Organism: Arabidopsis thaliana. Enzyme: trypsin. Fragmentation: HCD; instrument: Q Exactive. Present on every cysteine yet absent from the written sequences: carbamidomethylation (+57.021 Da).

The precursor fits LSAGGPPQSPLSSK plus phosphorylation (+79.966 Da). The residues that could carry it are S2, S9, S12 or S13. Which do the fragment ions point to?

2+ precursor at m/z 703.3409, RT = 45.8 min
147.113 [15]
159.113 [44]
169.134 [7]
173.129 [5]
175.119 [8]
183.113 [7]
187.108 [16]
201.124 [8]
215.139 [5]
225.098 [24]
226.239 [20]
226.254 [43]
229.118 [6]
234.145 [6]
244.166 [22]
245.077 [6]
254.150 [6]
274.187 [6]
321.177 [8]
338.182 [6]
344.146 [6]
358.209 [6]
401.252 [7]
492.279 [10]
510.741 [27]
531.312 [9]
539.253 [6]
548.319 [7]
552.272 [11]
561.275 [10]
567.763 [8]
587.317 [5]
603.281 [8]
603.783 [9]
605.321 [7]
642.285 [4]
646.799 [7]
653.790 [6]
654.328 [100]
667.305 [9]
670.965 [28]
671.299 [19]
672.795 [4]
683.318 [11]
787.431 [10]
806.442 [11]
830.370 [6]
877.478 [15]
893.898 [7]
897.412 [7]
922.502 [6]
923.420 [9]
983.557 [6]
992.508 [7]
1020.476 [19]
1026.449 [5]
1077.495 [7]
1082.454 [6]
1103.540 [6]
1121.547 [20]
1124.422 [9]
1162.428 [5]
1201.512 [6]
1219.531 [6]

Checked against y3+ at 321.177 and y5+ at 531.312: S9 fits, no fit for S12. With the modification on S9 there is a fit to y2+ at 234.145, y3+ at 321.177 and y5+ at 531.312; with it on S13 there is not. Evidence: y9++ at 510.741, y8+ at 923.420 and y9+ at 1020.476. Fits S9. Does not fit S2. The site of modification is S9; the peptide is LSAGGPPQS[Phospho]PLSSK.

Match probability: 99%
Fragment ions:
510.741 y9++
244.166 a3+
1020.476 y9+
147.113 y1+
923.420 y8+
531.312 y5+
603.783 y12++ 13C
567.763 y11++
321.177 y3+
603.281 y12++
201.124 b2+
1077.495 y10+
183.113 b2-H2O+
646.799 y13++
234.145 y2+
922.502 y9-H3PO4+
539.253 y10++
254.150 b3-H2O+
173.129 a2+